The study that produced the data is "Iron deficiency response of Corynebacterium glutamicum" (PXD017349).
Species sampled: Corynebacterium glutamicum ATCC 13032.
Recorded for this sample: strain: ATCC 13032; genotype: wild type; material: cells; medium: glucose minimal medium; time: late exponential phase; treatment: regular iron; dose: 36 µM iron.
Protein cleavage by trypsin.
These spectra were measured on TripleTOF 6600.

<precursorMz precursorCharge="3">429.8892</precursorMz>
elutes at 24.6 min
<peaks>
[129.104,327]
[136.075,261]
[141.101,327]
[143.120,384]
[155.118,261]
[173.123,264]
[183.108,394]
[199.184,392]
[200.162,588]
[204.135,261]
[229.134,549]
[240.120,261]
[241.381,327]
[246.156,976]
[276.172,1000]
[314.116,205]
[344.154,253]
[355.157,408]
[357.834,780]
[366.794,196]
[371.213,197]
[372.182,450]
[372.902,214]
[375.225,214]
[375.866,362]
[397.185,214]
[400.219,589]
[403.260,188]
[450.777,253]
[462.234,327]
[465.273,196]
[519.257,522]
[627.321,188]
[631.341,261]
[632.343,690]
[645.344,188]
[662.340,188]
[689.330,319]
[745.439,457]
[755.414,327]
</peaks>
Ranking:
* KGDVPESLTDAR [0.90]
Modifications: none; Formula: C53H90N16O21; Calculated monoisotopic mass: 1286.6466 Da; Explained intensity: 20%; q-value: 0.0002; Precursor neutral mass: 1286.646 Da; Order taken from the database: K1-V4, P5-E6, S7-L8, T9-D10, A11-R12
Assigned peaks:
  229.134 y2-NH3
  246.156 y2
  344.154 y3-NH3
  400.219 b4
  462.234 y4
  662.340 y6